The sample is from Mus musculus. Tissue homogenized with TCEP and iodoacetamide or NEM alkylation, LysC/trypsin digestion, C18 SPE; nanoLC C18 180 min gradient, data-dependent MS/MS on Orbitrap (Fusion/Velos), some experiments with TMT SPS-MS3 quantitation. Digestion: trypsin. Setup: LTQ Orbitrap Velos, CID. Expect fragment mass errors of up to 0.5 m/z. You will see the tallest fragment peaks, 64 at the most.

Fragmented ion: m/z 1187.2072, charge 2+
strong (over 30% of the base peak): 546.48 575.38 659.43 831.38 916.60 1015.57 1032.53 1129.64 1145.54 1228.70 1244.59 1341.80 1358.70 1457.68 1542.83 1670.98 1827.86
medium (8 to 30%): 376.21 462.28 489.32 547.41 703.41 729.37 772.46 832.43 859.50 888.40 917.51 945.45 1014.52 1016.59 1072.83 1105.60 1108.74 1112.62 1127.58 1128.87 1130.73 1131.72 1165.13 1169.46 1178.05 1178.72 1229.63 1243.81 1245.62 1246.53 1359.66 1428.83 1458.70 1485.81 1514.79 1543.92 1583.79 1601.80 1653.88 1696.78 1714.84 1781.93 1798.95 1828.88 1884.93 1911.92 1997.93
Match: [TMT6plex]-TMIQQGGSIVNVGSIIGLK[TMT6plex] - very strong, 99%
PTMs: a TMT 6/10/11-plex tag on the N-terminus and a TMT 6/10/11-plex tag on K19; Calculated mass: 2372.3867 Da; Matched intensity: 90%; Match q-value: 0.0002
Assigned peaks: 376.21 -> y1; 462.28 -> b2; 489.32 -> y2; 546.48 -> y3; 547.41 -> y3 isotope; 575.38 -> b3; 659.43 -> y4; 703.41 -> b4; 772.46 -> y5; 831.38 -> b5; 832.43 -> b5 isotope; 859.50 -> y6; 888.40 -> b6; 916.60 -> y7; 917.51 -> y7 isotope; 945.45 -> b7; 1014.52 -> b8-H2O; 1015.57 -> y8; 1016.59 -> y8 isotope; 1032.53 -> b8; 1112.62 -> y9-NH3; 1127.58 -> b9-H2O; 1129.64 -> y9; 1130.73 -> y9 isotope; 1145.54 -> b9; 1178.05 -> parent-H2O++; 1228.70 -> y10; 1229.63 -> y10 isotope; 1244.59 -> b10; 1245.62 -> b10 isotope; 1341.80 -> y11; 1358.70 -> b11; 1359.66 -> b11 isotope; 1428.83 -> y12; 1457.68 -> b12; 1458.70 -> b12 isotope; 1485.81 -> y13; 1514.79 -> b13; 1542.83 -> y14; 1543.92 -> y14 isotope; 1583.79 -> b14-H2O; 1601.80 -> b14; 1653.88 -> y15-NH3; 1670.98 -> y15; 1696.78 -> b15-H2O; 1714.84 -> b15; 1781.93 -> y16-NH3; 1798.95 -> y16; 1827.86 -> b16; 1828.88 -> b16 isotope; 1884.93 -> b17; 1997.93 -> b18